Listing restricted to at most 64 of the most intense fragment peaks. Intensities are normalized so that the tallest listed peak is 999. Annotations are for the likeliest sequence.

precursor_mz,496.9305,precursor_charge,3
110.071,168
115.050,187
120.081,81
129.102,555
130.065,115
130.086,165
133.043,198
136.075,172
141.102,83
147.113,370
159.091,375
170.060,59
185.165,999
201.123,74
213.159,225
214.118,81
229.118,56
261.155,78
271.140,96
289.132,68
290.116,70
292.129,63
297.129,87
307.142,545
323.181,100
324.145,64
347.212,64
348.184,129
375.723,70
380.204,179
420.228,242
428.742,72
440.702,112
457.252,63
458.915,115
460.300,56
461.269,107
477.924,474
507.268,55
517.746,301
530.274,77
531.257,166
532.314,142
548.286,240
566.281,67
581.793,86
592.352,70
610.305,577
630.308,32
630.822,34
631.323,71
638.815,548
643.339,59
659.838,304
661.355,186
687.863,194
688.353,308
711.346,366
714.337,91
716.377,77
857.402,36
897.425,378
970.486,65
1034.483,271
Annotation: y1+ +K at 147.11; y2+ +C(cam) at 307.14; y3+ +L at 420.23; y4+ +Q at 548.29; y5+ +Y at 711.35; y6+ +W at 897.43; y7+ +H at 1034.48; y7++ at 517.75; y8++ +K(gg) at 638.82; y9++ +V at 688.35; b2+ +LV at 213.16; b4+ +K(gg)H at 592.35; y1-H2O+ at 129.10; y1-NH3+ at 130.09; y2-H2O+ at 289.13; y2-NH3+ at 290.12; y4-H2O+ at 530.27; y4-NH3+ at 531.26; y6-NH3++ at 440.70; a2+ at 185.17; int. YQ at 292.13; int. HW at 324.15; int. K(gg)H at 380.20; int. K(gg)HW at 566.28; H immonium at 110.07; C(cam) immonium at 133.04; Y immonium at 136.08; W immonium at 159.09
Match: LVK(gg)HWYQLC(cam)K
Posterior probability: 99%
Not ruled out: none in contention
Modifications: a diglycine remnant of ubiquitin on K3 and carbamidomethylation on C9 | Formula: C69H105N19O16S | Calculated monoisotopic mass: 1487.7707 Da | Bonds covered: 9 of 9 | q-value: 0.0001 | Neutral mass: 1487.770 Da | Stretches of unproven order: none

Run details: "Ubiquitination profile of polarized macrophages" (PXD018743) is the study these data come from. This one is from Mus musculus. Conditions of this sample: material: macrophages; treatment: lipopolysaccharide; extract: K-ε-GG ubiquitin remnant peptide enrichment. Digest: trypsin. Instrument used: Q Exactive. Fragmentation used: HCD.